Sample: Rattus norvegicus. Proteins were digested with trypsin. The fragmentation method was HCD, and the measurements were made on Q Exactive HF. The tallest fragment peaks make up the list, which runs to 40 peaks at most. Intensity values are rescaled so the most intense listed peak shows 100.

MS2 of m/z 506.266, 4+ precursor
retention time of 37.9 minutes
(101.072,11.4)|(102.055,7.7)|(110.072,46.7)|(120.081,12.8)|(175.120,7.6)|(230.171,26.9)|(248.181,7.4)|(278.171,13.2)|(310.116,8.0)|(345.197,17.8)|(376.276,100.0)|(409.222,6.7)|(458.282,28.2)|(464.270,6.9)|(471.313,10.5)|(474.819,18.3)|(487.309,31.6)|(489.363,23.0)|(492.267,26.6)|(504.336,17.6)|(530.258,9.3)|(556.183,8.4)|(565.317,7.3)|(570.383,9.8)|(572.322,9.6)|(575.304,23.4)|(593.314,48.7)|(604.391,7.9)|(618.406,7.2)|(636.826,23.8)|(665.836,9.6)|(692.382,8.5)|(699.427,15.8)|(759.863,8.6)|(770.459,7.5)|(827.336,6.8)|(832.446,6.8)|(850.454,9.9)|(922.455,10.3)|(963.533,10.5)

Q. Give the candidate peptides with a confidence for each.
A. [TMT6plex]-DFTVSALHGDMDQK[TMT6plex]
Confidence in the match: 99%

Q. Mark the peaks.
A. 101.072 -> immonium Q, 110.072 -> immonium H, 120.081 -> immonium F, 230.171 -> tag ion, 310.116 -> int HGD, 345.197 -> b1, 376.276 -> y1, 409.222 -> int SALH, 464.270 -> a2, 487.309 -> y2-NH3, 492.267 -> b2, 504.336 -> y2, 530.258 -> y7++, 565.317 -> a3, 575.304 -> b3-H2O, 593.314 -> b3, 636.826 -> b10++, 665.836 -> y10++, 692.382 -> b4, 759.863 -> b12++, 832.446 -> b6-H2O, 850.454 -> b6, 922.455 -> y6, 963.533 -> b7
Probable co-eluting peptide: [TMT6plex]-LQVEAQELK[TMT6plex]/3 at m/z 505.98, with 471.313 -> b2, 489.363 -> y2, 570.383 -> b3, 618.406 -> y3, 699.427 -> b4, 770.459 -> b5